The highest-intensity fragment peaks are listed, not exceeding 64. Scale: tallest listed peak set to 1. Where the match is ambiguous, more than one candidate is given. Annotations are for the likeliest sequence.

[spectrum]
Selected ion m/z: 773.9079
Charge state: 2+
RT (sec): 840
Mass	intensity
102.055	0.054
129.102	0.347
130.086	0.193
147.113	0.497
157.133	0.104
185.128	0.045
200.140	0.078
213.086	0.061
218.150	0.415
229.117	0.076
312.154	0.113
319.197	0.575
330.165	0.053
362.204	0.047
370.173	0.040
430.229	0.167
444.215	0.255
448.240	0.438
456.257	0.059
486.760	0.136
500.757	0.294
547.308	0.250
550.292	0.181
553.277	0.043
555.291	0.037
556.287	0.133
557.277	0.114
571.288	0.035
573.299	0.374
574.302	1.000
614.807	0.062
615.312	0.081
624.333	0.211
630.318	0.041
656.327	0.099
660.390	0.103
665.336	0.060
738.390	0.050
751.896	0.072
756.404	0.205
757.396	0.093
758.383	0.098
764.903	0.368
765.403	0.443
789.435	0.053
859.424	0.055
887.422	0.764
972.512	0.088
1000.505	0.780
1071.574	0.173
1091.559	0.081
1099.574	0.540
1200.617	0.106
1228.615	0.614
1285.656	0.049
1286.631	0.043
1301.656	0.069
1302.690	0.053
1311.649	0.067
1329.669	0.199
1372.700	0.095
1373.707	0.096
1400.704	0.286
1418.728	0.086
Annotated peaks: [(147.11, "y1+"), (218.15, "y2+"), (319.20, "y3+"), (448.24, "y4+"), (547.31, "y5+"), (660.39, "y6+"), (789.44, "y7+"), (1091.56, "y10+"), (624.33, "y11++"), (738.39, "y13++"), (185.13, "b2+"), (456.26, "b4+"), (630.32, "b6+"), (758.38, "b7+"), (887.42, "b8+"), (444.22, "b8++"), (1000.51, "b9+"), (500.76, "b9++"), (1099.57, "b10+"), (550.29, "b10++"), (1228.62, "b11+"), (614.81, "b11++"), (1329.67, "b12+"), (665.34, "b12++"), (1400.70, "b13+"), (129.10, "y1-H2O+"), (130.09, "y1-NH3+"), (200.14, "y2-H2O+"), (430.23, "y4-H2O+"), (1311.65, "b12-H2O+"), (656.33, "b12-H2O++"), (157.13, "a2+"), (859.42, "a8+"), (972.51, "a9+"), (1071.57, "a10+"), (1200.62, "a11+"), (1372.70, "a13+"), (764.90, "prec-H2O++"), (229.12, "internal-ID"), (312.15, "internal-VET-H2O"), (330.17, "internal-VET"), (102.06, "imm(E)"), (615.31, "b11++ 13C"), (765.40, "prec-H2O++ 13C"), (1373.71, "a13+ 13C")]
Proposed peptide: AIDRSSQEIVETAK
Confidence in the match: 99%
Mods: none
Monoisotopic mass: 1545.7999 Da
Precursor error: +0.9 ppm
Bond coverage: 12 of 13
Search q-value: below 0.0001
From protein: Small ribosomal subunit protein uS10 (rpsJ, B2UMU1)
Position in protein: 17-30
Measured neutral mass: 1545.801 Da
Order not fixed by the main ion series: none

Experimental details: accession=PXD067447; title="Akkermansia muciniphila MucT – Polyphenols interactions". Species sampled: Akkermansia muciniphila ATCC BAA-835. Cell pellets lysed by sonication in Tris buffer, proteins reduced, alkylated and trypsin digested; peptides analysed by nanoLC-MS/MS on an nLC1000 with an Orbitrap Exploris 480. The sample was digested using trypsin. For these measurements the instrument was Orbitrap Exploris 480 and fragmentation was done by HCD.